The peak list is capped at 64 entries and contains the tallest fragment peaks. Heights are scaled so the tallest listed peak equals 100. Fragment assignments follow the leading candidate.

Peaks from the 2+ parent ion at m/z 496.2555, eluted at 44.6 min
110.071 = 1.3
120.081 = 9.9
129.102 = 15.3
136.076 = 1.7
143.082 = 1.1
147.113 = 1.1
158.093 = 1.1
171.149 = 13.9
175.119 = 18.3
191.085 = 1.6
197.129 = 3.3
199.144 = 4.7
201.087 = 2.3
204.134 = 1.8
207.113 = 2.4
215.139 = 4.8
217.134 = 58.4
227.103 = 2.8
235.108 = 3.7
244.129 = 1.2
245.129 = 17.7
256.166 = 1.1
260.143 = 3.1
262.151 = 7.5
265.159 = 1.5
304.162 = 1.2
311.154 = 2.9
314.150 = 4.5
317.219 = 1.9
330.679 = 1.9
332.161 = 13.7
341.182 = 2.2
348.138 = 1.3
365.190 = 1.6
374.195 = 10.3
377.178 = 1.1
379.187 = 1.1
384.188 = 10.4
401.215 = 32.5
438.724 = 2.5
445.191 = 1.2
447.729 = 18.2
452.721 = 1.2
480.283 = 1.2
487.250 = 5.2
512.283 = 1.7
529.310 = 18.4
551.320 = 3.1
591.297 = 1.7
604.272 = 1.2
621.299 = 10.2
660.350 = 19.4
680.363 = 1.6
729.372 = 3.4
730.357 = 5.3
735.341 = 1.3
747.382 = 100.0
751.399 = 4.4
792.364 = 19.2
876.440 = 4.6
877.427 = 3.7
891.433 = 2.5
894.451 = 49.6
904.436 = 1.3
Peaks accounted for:
175.119  y1+ +R
304.162  y2+ +E
401.215  y3+ +P
529.310  y4+ +K
265.159  y4++
660.350  y5+ +M
330.679  y5++
747.382  y6+ +S
374.195  y6++
894.451  y7+ +F
447.729  y7++
245.129  b2+ +PF
332.161  b3+ +S
591.297  b5+ +MK
158.093  y1-NH3+
384.188  y3-NH3+
512.283  y4-NH3+
729.372  y6-H2O+
730.357  y6-NH3+
365.190  y6-H2O++
876.440  y7-H2O+
877.427  y7-NH3+
438.724  y7-H2O++
314.150  b3-H2O+
445.191  b4-H2O+
217.134  a2+
487.250  parent-H2O++
207.113  int FS-CO
227.103  int PE
235.108  int FS
260.143  int MK
120.081  imm. F
Putative IDs:
* PFSMKPER | almost certain
Formula: C44H70N12O12S
Precursor mass error: +0.8 ppm
Cleavages seen: 7 of 7
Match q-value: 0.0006
Precursor neutral mass: 990.496 Da

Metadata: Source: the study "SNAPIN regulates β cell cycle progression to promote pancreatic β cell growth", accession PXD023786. organism=Mus musculus. Sample details: strain: Min6; material: pancreatic beta cell line cells; treatment: anti-Flag pull-down; extract: Flag immunoprecipitation eluate. Digestion: trypsin. Fragmentation by HCD; spectra measured on Orbitrap Fusion Lumos.